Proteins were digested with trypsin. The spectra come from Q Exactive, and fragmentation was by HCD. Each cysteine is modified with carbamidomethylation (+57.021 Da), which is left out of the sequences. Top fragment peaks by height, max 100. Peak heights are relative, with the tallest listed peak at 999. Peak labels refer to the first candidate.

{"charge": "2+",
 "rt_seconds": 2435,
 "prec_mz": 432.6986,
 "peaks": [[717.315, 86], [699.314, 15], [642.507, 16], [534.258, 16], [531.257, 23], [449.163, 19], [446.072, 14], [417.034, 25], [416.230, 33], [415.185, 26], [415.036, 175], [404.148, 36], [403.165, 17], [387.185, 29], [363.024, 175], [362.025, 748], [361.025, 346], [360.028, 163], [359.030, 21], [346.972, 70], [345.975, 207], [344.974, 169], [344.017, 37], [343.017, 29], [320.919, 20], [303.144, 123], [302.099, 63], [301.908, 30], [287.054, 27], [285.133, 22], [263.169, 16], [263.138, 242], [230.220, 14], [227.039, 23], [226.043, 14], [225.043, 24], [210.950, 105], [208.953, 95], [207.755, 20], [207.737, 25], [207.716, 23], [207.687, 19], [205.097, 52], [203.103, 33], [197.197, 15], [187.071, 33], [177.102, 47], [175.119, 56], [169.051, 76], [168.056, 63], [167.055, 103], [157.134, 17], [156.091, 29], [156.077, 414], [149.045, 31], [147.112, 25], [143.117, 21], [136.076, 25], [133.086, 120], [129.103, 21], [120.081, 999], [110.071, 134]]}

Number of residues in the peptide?
The peptide has 7 residues.

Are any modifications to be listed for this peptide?
No modifications to list.

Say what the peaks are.
156.077 → y1 +H
303.144 → y2 +F
416.230 → y3 +L
531.257 → y4 +D
717.315 → y6 +GE
205.097 → b2 +FG
449.163 → b4 +ED
285.133 → y2-H2O
699.314 → y6-H2O
177.102 → a2
302.099 → int(GED)
415.185 → int(GEDL)
110.071 → imm. H
120.081 → imm. F

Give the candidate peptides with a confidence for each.
FGEDLFH (0.99)

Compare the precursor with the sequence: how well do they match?
The mass error is +1.5 ppm, as the calculated m/z is 432.6980.

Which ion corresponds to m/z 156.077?
The annotation at m/z 156.077 is y1, which stands for the last residue (H), charge 1+.